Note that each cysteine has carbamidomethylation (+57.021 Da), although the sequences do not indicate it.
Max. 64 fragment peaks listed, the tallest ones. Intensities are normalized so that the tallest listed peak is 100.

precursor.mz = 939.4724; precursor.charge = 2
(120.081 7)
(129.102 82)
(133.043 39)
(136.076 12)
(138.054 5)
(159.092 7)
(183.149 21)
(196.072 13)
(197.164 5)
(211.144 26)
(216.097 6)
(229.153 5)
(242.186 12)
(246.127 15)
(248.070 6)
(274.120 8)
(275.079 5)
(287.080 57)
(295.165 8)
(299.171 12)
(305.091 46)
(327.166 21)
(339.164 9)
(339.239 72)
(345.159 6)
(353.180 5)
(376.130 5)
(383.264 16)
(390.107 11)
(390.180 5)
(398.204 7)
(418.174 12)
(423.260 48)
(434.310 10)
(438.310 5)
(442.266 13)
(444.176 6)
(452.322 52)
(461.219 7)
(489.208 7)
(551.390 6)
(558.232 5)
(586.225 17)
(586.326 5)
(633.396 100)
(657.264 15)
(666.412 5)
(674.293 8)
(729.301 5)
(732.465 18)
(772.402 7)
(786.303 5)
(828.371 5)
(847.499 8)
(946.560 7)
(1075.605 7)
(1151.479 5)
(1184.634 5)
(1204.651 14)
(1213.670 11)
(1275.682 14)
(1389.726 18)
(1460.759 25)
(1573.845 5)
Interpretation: GSCIANAEEVDVPIKLY - high, 99%
Elemental formula: C82H132N20O28S; Matched intensity: 71%; Protein: Ephrin type-B receptor 2 (EPHB2, P29323); Residues: 224-240; Residues whose order the peaks leave open: G1-C3, P13-I14, L16-Y17
Peaks accounted for: 133.043 immonium C(cam) | 136.076 immonium Y | 183.149 int. PI-CO | 211.144 int. PI | 242.186 int. IK | 246.127 int. CI-CO | 248.070 int. SC | 274.120 int. CI | 287.080 b3-H2O | 295.165 y2 | 299.171 int. IAN | 305.091 b3 | 339.239 int. PIK | 345.159 int. CIA | 390.180 a4 | 418.174 b4 | 423.260 y3 | 438.310 int. VPIK | 452.322 int. PIKL | 461.219 a5 | 489.208 b5 | 586.225 b6-NH3 | 633.396 y5 | 657.264 b7-NH3 | 674.293 b7 | 732.465 y6 | 786.303 b8-NH3 | 847.499 y7 | 946.560 y8 | 1075.605 y9 | 1204.651 y10 | 1275.682 y11 | 1389.726 y12 | 1460.759 y13 | 1573.845 y14

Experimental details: In terms of species, the sample is from Homo sapiens. The sample: material: urine; clinical group: healthy; extract: protein fraction (ultrafiltration retentate, digested); fraction: fraction 3-5; method: LC-MS/MS, Q Exactive. Fragmentation: HCD.